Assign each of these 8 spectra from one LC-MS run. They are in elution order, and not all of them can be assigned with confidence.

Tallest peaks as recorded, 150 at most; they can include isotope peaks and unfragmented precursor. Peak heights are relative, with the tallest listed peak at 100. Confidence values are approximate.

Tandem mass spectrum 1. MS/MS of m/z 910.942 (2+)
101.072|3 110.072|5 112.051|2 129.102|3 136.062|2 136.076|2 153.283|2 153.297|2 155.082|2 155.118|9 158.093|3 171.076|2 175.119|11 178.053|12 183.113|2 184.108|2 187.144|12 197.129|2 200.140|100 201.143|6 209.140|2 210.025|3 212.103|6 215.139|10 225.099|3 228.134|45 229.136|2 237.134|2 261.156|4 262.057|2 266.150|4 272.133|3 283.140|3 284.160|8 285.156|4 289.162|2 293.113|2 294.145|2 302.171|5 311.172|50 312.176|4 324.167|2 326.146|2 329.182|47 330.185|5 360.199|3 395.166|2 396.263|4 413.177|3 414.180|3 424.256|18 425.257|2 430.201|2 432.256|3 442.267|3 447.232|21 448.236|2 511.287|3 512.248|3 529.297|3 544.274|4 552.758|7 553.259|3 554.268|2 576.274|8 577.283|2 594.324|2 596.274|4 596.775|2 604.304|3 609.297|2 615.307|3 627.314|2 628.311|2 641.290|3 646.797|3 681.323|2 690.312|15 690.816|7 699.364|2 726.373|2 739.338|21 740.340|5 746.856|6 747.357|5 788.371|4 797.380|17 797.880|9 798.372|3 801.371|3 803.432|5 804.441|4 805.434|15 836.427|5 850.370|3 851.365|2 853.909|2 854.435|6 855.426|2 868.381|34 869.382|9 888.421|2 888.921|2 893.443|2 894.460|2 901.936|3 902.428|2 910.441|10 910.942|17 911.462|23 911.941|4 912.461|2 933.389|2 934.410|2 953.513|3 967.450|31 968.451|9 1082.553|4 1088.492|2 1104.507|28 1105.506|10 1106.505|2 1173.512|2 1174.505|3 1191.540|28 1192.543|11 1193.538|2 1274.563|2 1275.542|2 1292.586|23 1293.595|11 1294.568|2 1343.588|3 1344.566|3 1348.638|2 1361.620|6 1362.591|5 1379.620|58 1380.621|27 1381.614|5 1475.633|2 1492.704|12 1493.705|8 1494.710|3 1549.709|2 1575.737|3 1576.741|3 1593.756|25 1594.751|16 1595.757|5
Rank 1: (cam)-GITISTSHVEYESANR 70%
Precursor neutral mass: 1819.869 Da
Fragment matches:
  110.072 H immonium
  136.076 Y immonium
  158.093 y1-NH3
  175.119 y1
  187.144 IT-CO internal
  197.129 IT-H2O internal
  200.140 a2
  201.143 a2 iso1
  209.140 HV-CO internal
  215.139 IT internal
  225.099 SH internal
  228.134 b2
  229.136 b2 iso1
  237.134 HV internal
  272.133 y2-NH3
  284.160 TIS-H2O internal
  289.162 y2
  293.113 EY internal
  302.171 TIS internal
  311.172 b3-H2O
  312.176 b3-H2O iso1
  324.167 SHV internal
  326.146 TSH internal
  329.182 b3
  330.185 b3 iso1
  360.199 y3
  413.177 STSH internal
  424.256 b4-H2O
  425.257 b4-H2O iso1
  430.201 y4-NH3
  442.267 b4
  447.232 y4
  448.236 y4 iso1
  511.287 b5-H2O
  529.297 b5
  552.758 y9^2+
  553.259 y9^2+ iso1
  576.274 y5
  596.274 y10^2+
  596.775 y10^2+ iso1
  646.797 y11^2+
  690.312 y12^2+
  690.816 y12^2+ iso1
  699.364 b7-H2O
  739.338 y6
  740.340 y6 iso1
  746.856 y13^2+
  747.357 y13^2+ iso1
  788.371 y14-H2O^2+
  797.380 y14^2+
  797.880 y14^2+ iso1
  836.427 b8-H2O
  850.370 y7-H2O
  854.435 b8
  868.381 y7
  869.382 y7 iso1
  901.936 precursor-H2O^2+
  910.942 precursor^2+
  953.513 b9
  967.450 y8
  968.451 y8 iso1
  1082.553 b10
  1104.507 y9
  1105.506 y9 iso1
  1106.505 y9 iso2
  1174.505 y10-NH3
  1191.540 y10
  1192.543 y10 iso1
  1193.538 y10 iso2
  1292.586 y11
  1293.595 y11 iso1
  1361.620 y12-H2O
  1362.591 y12-NH3
  1379.620 y12
  1380.621 y12 iso1
  1381.614 y12 iso2
  1492.704 y13
  1493.705 y13 iso1
  1494.710 y13 iso2
  1575.737 y14-H2O
  1576.741 y14-H2O iso1
  1593.756 y14
  1594.751 y14 iso1
  1595.757 y14 iso2

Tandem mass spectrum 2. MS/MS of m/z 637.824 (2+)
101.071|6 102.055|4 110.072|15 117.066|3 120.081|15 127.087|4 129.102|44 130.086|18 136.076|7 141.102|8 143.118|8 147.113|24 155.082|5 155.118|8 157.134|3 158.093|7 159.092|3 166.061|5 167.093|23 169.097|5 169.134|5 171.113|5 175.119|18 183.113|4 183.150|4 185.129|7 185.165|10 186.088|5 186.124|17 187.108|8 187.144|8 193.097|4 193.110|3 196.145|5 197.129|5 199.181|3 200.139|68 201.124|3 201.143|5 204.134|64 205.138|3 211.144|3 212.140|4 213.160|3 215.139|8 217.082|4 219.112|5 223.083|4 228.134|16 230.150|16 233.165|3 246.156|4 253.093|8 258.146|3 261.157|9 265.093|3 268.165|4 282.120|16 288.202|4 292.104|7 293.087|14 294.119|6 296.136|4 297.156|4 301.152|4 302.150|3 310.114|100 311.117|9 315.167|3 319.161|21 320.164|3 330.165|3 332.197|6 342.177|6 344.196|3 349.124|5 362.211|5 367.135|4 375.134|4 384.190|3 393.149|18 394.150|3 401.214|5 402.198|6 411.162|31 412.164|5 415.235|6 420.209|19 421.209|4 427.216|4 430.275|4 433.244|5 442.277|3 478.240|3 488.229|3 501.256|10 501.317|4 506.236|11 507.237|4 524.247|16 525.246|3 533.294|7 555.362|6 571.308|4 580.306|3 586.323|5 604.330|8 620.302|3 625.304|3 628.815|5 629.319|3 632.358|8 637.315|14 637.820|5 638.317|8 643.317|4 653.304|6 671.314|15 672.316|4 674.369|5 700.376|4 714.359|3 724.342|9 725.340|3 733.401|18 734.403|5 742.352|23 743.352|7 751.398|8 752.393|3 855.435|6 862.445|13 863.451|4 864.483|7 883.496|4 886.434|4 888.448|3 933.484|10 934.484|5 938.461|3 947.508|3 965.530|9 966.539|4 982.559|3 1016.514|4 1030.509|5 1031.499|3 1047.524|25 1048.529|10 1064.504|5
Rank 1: (cam)-DHTLFALTDGK 60% / DH(cam)TLFALTDGK 15%
The fragments leave the site open.
Precursor neutral mass: 1273.633 Da
Fragment matches (first sequence):
  110.072 H immonium
  120.081 F immonium
  129.102 y1-H2O
  130.086 y1-NH3
  147.113 y1
  157.134 AL-CO internal
  185.129 AL internal
  186.124 y2-H2O
  187.108 y2-NH3
  187.144 TL-CO internal
  197.129 TL-H2O internal
  204.134 y2
  205.138 y2 iso1
  215.139 TL internal
  217.082 TD internal
  219.112 FA internal
  233.165 LF-CO internal
  258.146 y5-H2O^2+
  261.157 LF internal
  282.120 a2
  292.104 b2-H2O
  301.152 y3-H2O
  310.114 b2
  311.117 b2 iso1
  319.161 y3
  320.164 y3 iso1
  330.165 LTD internal
  332.197 LFA internal
  393.149 b3-H2O
  394.150 b3-H2O iso1
  402.198 y4-H2O
  411.162 b3
  412.164 b3 iso1
  420.209 y4
  421.209 y4 iso1
  433.244 TLFA internal
  506.236 b4-H2O
  507.237 b4-H2O iso1
  524.247 b4
  525.246 b4 iso1
  533.294 y5
  586.323 y6-H2O
  604.330 y6
  628.815 precursor-H2O^2+
  629.319 precursor-H2O^2+ iso1
  637.820 precursor^2+
  638.317 precursor^2+ iso1
  643.317 a5
  653.304 b5-H2O
  671.314 b5
  672.316 b5 iso1
  714.359 a6
  724.342 b6-H2O
  725.340 b6-H2O iso1
  742.352 b6
  743.352 b6 iso1
  751.398 y7
  855.435 b7
  864.483 y8
  965.530 y9
  966.539 y9 iso1

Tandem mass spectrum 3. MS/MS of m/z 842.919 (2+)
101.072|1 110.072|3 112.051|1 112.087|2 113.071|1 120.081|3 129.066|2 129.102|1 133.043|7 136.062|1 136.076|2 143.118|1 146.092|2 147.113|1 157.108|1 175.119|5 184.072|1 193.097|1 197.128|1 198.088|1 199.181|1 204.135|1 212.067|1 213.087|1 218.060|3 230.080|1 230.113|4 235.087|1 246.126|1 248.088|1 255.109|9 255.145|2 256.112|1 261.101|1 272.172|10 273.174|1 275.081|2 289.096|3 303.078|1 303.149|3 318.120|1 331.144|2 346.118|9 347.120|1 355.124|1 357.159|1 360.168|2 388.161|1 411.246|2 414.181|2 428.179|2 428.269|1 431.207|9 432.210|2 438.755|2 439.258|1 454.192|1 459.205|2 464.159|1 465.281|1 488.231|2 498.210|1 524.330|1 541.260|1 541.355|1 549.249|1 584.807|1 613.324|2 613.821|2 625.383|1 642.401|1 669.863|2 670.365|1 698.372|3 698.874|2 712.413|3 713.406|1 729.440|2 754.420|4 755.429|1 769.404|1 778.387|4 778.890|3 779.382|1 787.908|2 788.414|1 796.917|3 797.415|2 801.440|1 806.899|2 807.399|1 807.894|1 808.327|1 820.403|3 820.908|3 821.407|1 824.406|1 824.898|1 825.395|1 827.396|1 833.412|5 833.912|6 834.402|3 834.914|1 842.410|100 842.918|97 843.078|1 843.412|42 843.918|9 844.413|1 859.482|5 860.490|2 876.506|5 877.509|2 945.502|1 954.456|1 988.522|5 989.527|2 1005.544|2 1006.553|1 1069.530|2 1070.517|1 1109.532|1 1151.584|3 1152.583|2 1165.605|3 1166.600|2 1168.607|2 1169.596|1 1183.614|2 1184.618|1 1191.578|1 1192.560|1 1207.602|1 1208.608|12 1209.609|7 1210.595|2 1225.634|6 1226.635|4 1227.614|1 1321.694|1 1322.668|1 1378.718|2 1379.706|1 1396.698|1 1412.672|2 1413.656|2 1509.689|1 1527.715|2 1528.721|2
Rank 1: AGC(cam)GIGYEFSTLRPR at M+1 99%
Mods: carbamidomethylation on C3
Formula: C73H114N22O22S
Cleavages seen: 14 of 14
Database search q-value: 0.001
Precursor neutral mass: 1683.823 Da (M+1 peak)
Fragment matches:
  101.072 a2
  112.087 R-NH3 immonium
  120.081 F immonium
  129.066 b2
  133.043 C(cam) immonium
  136.076 Y immonium
  157.108 y1-H2O
  175.119 y1
  218.060 GC(cam) internal
  255.145 y2-NH3
  261.101 a3
  272.172 y2
  273.174 y2 iso1
  275.081 GC(cam)G internal
  289.096 b3
  318.120 a4
  331.144 C(cam)GI internal
  346.118 b4
  347.120 b4 iso1
  411.246 y3-NH3
  428.269 y3
  431.207 a5
  432.210 a5 iso1
  438.755 y7^2+
  439.258 y7^2+ iso1
  459.205 b5
  498.210 b6-H2O
  524.330 y4-NH3
  541.355 y4
  584.807 y9^2+
  613.324 y10^2+
  613.821 y10^2+ iso1
  625.383 y5-NH3
  642.401 y5
  669.863 y11^2+
  670.365 y11^2+ iso1
  698.372 y12^2+
  698.874 y12^2+ iso1
  712.413 y6-NH3
  729.440 y6
  778.387 y13^2+
  778.890 y13^2+ iso1
  806.899 y14^2+
  807.399 y14^2+ iso1
  807.894 y14^2+ iso2
  808.327 b8
  833.412 precursor-H2O^2+
  833.912 precursor-H2O^2+ iso1
  859.482 y7-NH3
  860.490 y7-NH3 iso1
  876.506 y7
  877.509 y7 iso1
  988.522 y8-NH3
  989.527 y8-NH3 iso1
  1005.544 y8
  1006.553 y8 iso1
  1151.584 y9-NH3
  1152.583 y9-NH3 iso1
  1168.607 y9
  1207.602 y10-H2O
  1208.608 y10-NH3
  1209.609 y10-NH3 iso1
  1225.634 y10
  1226.635 y10 iso1
  1321.694 y11-NH3
  1378.718 y12-NH3
  1412.672 b13
  1509.689 b14

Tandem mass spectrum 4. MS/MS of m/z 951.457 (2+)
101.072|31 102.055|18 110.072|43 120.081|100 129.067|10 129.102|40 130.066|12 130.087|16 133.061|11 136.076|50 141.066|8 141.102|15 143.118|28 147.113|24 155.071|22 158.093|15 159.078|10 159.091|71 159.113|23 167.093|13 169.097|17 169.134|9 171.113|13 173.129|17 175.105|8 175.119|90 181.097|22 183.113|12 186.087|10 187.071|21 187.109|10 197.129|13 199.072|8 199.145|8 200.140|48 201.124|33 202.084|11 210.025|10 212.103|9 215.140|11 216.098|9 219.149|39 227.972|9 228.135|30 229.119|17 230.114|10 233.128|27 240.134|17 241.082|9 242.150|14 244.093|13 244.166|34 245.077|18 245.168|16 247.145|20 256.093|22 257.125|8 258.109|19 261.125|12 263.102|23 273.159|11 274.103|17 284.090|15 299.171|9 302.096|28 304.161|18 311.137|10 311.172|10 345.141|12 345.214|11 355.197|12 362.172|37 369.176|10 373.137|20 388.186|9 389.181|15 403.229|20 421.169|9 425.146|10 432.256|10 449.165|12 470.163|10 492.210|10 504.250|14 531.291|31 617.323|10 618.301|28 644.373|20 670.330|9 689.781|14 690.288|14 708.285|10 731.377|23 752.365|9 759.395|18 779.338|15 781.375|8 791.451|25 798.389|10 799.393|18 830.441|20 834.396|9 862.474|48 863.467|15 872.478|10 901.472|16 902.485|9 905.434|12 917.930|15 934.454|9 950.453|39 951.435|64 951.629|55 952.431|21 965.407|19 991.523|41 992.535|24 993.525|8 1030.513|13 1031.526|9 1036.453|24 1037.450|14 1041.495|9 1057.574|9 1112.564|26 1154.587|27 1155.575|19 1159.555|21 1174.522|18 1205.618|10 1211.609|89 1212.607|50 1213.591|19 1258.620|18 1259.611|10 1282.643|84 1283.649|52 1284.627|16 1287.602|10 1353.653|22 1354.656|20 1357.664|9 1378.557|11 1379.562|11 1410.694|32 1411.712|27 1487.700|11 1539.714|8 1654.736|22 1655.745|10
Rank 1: VFDEGAAGYEAFLQVER at M+1 99%
Mods: none
Formula: C86H125N21O28
Cleavages seen: 13 of 16
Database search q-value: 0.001
Precursor neutral mass: 1900.899 Da (M+1 peak)
Fragment matches:
  101.072 Q immonium
  102.055 E immonium
  120.081 F immonium
  136.076 Y immonium
  158.093 y1-NH3
  175.119 y1
  219.149 a2
  247.145 b2
  257.125 GAAG internal
  258.109 EGA internal
  284.090 DEG-H2O internal
  302.096 DEG internal
  304.161 y2
  362.172 b3
  373.137 DEGA internal
  403.229 y3
  421.169 AGYE internal
  449.165 FDEG internal
  531.291 y4
  644.373 y5
  862.474 y7
  991.523 y8
  992.535 y8 iso1
  1154.587 y9
  1211.609 y10
  1212.607 y10 iso1
  1282.643 y11
  1283.649 y11 iso1
  1410.694 y13

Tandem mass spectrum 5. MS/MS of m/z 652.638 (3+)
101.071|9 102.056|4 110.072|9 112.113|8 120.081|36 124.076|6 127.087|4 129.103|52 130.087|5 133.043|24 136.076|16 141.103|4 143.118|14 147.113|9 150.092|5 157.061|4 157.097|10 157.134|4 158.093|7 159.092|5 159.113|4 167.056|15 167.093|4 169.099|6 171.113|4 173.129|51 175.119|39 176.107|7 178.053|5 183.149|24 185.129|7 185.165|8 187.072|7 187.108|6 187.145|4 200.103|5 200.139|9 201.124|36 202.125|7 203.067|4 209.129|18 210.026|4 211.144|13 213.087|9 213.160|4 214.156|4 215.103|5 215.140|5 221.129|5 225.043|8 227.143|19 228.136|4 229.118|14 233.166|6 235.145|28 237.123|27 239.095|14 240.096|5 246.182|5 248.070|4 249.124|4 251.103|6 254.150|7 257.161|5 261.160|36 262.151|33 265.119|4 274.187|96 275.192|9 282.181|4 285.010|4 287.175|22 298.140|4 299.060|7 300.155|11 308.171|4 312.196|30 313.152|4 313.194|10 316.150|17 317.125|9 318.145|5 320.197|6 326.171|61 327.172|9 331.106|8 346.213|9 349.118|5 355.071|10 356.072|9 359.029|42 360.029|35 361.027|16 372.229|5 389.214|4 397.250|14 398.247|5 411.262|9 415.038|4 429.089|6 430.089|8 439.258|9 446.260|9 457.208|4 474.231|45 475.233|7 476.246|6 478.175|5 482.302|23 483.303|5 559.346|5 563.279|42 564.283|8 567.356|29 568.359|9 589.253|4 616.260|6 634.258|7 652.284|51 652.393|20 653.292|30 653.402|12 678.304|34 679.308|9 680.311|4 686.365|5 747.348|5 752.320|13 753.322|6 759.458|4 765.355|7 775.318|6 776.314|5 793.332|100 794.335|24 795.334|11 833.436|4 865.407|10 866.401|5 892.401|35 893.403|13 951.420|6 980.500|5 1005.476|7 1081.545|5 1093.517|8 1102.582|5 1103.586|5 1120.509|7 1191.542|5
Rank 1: GVC(cam)STFLADLVDDSSN(deam)VR 99%
Mods: carbamidomethylation on C3 and deamidation on N16
Formula: C81H130N22O32S
Cleavages seen: 13 of 17
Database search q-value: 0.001
Precursor neutral mass: 1954.892 Da
Fragment matches:
  120.081 F immonium
  129.103 a2
  133.043 C(cam) immonium
  157.097 b2
  158.093 y1-NH3
  175.119 y1
  257.161 y2-NH3
  274.187 y2
  275.192 y2 iso1
  300.155 LAD internal
  317.125 b3
  331.106 C(cam)ST-H2O internal
  349.118 C(cam)ST internal
  389.214 y3
  476.246 y4
  563.279 y5
  564.283 y5 iso1
  634.258 b6-H2O
  678.304 y6
  679.308 y6 iso1
  680.311 y6 iso2
  747.348 b7-H2O
  765.355 b7
  775.318 y7-H2O
  793.332 y7
  794.335 y7 iso1
  795.334 y7 iso2
  892.401 y8
  893.403 y8 iso1
  951.420 b9
  1005.476 y9
  1120.509 y10
  1191.542 y11

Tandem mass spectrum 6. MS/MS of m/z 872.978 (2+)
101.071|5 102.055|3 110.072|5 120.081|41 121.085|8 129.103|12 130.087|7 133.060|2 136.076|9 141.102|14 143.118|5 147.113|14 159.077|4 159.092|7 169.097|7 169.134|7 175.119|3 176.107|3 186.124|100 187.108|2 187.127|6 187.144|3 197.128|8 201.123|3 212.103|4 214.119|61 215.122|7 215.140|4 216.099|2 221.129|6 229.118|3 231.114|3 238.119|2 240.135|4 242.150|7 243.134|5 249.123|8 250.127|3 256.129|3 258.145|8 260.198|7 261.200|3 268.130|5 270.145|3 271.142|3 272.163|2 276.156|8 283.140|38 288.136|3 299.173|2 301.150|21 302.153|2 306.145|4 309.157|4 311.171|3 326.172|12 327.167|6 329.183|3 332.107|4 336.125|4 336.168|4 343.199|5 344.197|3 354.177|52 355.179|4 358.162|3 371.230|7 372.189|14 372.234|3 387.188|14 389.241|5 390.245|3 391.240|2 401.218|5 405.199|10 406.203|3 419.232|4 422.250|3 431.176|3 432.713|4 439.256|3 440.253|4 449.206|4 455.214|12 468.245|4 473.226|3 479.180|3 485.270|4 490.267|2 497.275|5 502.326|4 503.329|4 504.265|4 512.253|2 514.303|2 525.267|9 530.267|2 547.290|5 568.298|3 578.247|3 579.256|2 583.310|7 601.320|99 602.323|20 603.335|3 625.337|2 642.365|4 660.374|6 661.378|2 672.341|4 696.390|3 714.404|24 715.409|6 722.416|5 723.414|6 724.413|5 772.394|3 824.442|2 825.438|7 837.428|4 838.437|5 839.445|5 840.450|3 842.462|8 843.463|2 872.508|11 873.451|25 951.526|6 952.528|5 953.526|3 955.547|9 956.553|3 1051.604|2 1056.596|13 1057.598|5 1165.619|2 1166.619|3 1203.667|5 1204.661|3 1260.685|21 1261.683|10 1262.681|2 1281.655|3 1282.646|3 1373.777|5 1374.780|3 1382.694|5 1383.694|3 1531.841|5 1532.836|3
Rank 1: (cam)-GVSALGFTLQLPVEEK 65%
Precursor neutral mass: 1743.941 Da
Fragment matches:
  101.071 Q immonium
  102.055 E immonium
  120.081 F immonium
  121.085 F immonium iso1
  129.103 y1-H2O
  130.087 y1-NH3
  147.113 y1
  159.077 SA internal
  169.097 VS-H2O internal
  169.134 PV-CO internal
  186.124 a2
  187.108 VS internal
  187.127 a2 iso1
  187.144 TL-CO internal
  197.128 PV internal
  201.123 VE-CO internal
  214.119 b2
  215.122 b2 iso1
  215.140 TL internal
  221.129 FT-CO internal
  229.118 VE internal
  231.114 FT-H2O internal
  242.150 LQ internal
  249.123 FT internal
  250.127 FT internal iso1
  258.145 y2-H2O
  272.163 SAL internal
  276.156 y2
  283.140 b3-H2O
  288.136 GFT-H2O internal
  301.150 b3
  302.153 b3 iso1
  306.145 GFT internal
  326.172 PVE internal
  329.183 SALG internal
  343.199 TLQ internal
  354.177 b4-H2O
  355.179 b4-H2O iso1
  358.162 VEE internal
  371.230 VSAL internal
  372.189 b4
  372.234 VSAL internal iso1
  387.188 y3-H2O
  405.199 y3
  406.203 y3 iso1
  419.232 LGFT internal
  439.256 LPVE internal
  455.214 PVEE internal
  485.270 b5
  490.267 FTLQ internal
  504.265 y4
  583.310 y5-H2O
  601.320 y5
  602.323 y5 iso1
  696.390 y6-H2O
  714.404 y6
  715.409 y6 iso1
  772.394 b8-H2O
  825.438 y7-NH3
  842.462 y7
  843.463 y7 iso1
  955.547 y8
  956.553 y8 iso1
  1056.596 y9
  1057.598 y9 iso1
  1203.667 y10
  1204.661 y10 iso1
  1260.685 y11
  1261.683 y11 iso1
  1262.681 y11 iso2
  1373.777 y12
  1374.780 y12 iso1
  1531.841 y14
  1532.836 y14 iso1

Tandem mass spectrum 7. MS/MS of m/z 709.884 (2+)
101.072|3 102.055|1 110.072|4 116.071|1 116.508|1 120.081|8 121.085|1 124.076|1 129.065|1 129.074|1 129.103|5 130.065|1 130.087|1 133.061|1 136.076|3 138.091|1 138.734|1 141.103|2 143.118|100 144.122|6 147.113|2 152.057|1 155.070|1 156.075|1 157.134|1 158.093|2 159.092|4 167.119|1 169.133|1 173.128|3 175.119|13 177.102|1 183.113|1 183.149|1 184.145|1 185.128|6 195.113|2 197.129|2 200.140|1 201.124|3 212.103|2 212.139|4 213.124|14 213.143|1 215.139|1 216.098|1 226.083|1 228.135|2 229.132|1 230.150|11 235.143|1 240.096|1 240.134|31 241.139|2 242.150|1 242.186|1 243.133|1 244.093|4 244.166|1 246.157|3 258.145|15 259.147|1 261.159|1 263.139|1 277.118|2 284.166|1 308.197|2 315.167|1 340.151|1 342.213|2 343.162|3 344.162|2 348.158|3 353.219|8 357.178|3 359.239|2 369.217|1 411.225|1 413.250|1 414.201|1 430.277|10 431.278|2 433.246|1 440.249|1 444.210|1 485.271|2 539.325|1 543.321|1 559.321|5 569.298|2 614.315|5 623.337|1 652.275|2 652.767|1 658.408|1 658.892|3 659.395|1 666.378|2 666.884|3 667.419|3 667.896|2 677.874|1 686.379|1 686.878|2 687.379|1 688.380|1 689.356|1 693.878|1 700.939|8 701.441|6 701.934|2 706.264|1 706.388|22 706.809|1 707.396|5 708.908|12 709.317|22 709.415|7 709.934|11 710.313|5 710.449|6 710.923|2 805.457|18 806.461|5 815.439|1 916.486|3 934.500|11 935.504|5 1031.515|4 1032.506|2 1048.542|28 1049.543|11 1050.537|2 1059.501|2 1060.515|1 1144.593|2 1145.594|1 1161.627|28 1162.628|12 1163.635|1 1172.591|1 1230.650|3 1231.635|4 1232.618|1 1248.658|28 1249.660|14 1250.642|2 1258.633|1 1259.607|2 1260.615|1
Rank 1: (cam)-ISLNEVFEALAR 85%
Mods: carbamidomethylation on the N-terminus
Formula: C63H103N17O20
Cleavages seen: 11 of 11
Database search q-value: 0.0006
Precursor neutral mass: 1417.753 Da
Fragment matches:
  102.055 E immonium
  120.081 F immonium
  121.085 F immonium iso1
  143.118 a1
  144.122 a1 iso1
  157.134 AL-CO internal
  158.093 y1-NH3
  173.128 SL-CO internal
  175.119 y1
  183.113 SL-H2O internal
  185.128 AL internal
  200.140 LN-CO internal
  201.124 SL internal
  216.098 NE-CO internal
  226.083 NE-H2O internal
  228.135 LN internal
  229.132 y2-NH3
  230.150 a2
  240.134 b2-H2O
  241.139 b2-H2O iso1
  244.093 NE internal
  246.157 y2
  258.145 b2
  259.147 b2 iso1
  277.118 FE internal
  315.167 SLN internal
  342.213 y3-NH3
  343.162 NEV internal
  348.158 FEA internal
  353.219 b3-H2O
  357.178 LNE internal
  359.239 y3
  413.250 y4-NH3
  430.277 y4
  431.278 y4 iso1
  444.210 SLNE internal
  485.271 b4
  559.321 y5
  614.315 b5
  689.356 y6-NH3
  706.388 y6
  707.396 y6 iso1
  805.457 y7
  806.461 y7 iso1
  916.486 y8-H2O
  934.500 y8
  935.504 y8 iso1
  1031.515 y9-NH3
  1048.542 y9
  1049.543 y9 iso1
  1050.537 y9 iso2
  1144.593 y10-NH3
  1145.594 y10-NH3 iso1
  1161.627 y10
  1162.628 y10 iso1
  1163.635 y10 iso2
  1230.650 y11-H2O
  1231.635 y11-NH3
  1248.658 y11
  1249.660 y11 iso1

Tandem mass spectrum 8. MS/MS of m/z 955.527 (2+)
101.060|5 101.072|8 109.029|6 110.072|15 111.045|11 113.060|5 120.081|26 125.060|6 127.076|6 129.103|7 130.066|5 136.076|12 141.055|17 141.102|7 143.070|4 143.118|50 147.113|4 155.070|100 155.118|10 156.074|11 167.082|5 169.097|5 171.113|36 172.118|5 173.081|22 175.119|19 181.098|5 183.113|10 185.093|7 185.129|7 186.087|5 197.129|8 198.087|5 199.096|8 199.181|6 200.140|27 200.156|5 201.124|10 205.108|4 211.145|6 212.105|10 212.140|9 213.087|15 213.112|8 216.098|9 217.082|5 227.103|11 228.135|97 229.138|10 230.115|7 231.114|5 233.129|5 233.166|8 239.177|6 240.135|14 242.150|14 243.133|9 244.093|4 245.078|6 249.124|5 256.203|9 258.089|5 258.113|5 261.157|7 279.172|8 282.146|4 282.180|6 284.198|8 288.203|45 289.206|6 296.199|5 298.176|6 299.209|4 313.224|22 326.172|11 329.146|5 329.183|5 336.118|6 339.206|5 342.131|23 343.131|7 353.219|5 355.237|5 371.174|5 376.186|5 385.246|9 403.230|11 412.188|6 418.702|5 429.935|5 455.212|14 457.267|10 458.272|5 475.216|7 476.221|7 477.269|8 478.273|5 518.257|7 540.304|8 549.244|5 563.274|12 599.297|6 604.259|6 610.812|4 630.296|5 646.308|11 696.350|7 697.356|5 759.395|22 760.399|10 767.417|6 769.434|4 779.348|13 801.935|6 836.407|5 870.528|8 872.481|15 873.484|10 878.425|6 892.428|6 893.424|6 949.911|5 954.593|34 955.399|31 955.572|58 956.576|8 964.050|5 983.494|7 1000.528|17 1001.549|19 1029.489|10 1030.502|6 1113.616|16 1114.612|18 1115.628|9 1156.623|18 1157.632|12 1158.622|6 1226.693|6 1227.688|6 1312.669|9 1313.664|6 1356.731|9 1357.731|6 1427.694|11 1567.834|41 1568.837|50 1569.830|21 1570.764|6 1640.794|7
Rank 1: AVGLPDELLQILQDDLR at M+2 99%
Mods: none
Formula: C84H142N22O28
Cleavages seen: 11 of 16
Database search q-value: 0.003
Precursor neutral mass: 1909.039 Da (M+2 peak)
Fragment matches:
  101.072 Q immonium
  143.118 a2
  171.113 b2
  172.118 b2 iso1
  175.119 y1
  200.140 a3
  228.135 b3
  229.138 b3 iso1
  288.203 y2
  289.206 y2 iso1
  326.172 LPD internal
  342.131 PDE internal
  343.131 PDE internal iso1
  403.230 y3
  455.212 LPDE internal
  518.257 y4
  646.308 y5
  759.395 y6
  760.399 y6 iso1
  872.481 y7
  873.484 y7 iso1
  1113.616 y9
  1114.612 y9 iso1
  1567.834 y13
  1568.837 y13 iso1
  1569.830 y13 iso2

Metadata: The sample comes from Methylomonas sp. The sample: strain: DH-1; material: cells; medium: nitrate mineral salts medium with 20% methane. Proteins were digested with trypsin. Spectra were recorded on Q Exactive Plus using HCD fragmentation.